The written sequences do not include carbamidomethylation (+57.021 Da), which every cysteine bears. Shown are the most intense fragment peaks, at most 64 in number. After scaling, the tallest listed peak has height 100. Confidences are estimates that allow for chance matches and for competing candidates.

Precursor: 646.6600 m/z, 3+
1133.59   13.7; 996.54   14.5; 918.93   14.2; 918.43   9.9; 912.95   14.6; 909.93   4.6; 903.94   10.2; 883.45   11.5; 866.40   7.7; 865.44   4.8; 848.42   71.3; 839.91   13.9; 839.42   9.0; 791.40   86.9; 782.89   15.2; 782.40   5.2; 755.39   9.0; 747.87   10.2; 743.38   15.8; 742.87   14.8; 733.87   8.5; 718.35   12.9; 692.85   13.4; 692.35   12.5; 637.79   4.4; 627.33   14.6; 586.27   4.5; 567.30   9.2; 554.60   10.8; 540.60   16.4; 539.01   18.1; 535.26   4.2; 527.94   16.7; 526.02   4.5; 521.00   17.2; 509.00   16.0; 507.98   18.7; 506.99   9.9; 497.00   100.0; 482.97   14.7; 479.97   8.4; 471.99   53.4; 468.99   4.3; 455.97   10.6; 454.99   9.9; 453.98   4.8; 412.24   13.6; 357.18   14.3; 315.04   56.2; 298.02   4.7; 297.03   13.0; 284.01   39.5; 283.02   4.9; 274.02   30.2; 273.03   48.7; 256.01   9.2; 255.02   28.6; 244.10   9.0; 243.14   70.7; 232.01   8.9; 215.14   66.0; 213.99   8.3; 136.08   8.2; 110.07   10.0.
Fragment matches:
* 110.07 = imm(H)
* 136.08 = imm(Y)
* 215.14 = a2
* 243.14 = b2
* 244.10 = int(EN)
* 357.18 = b3
* 412.24 = y3
* 527.94 = y13+++
* 567.30 = y9++
* 586.27 = int(PTSYH)
* 627.33 = y5
* 692.35 = y11++
* 692.85 = y11++ isotope
* 733.87 = y12-H2O++
* 742.87 = y12++
* 743.38 = y12++ isotope
* 755.39 = y6
* 782.40 = y13-H2O++
* 782.89 = y13-NH3++
* 791.40 = y13++
* 839.42 = y14-H2O++
* 839.91 = y14-NH3++
* 848.42 = y14++
* 865.44 = y7-H2O
* 883.45 = y7
* 903.94 = y15-H2O++
* 912.95 = y15++
* 996.54 = y8
* 1133.59 = y9
Matches:
1) LENPTSYHLQQSQHQK (0.99)
Mods: none
Molecular formula: C83H128N26O28
Error: +9.8 ppm
Cleavages seen: 11 of 15
From protein: Transcription factor EB (TFEB, P19484)
Residues: 76-91
Residues whose order the peaks leave open: S6-Y7, S12-Q13, H14-K16

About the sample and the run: The sample was obtained from Homo sapiens. The peptide ions were fragmented by HCD.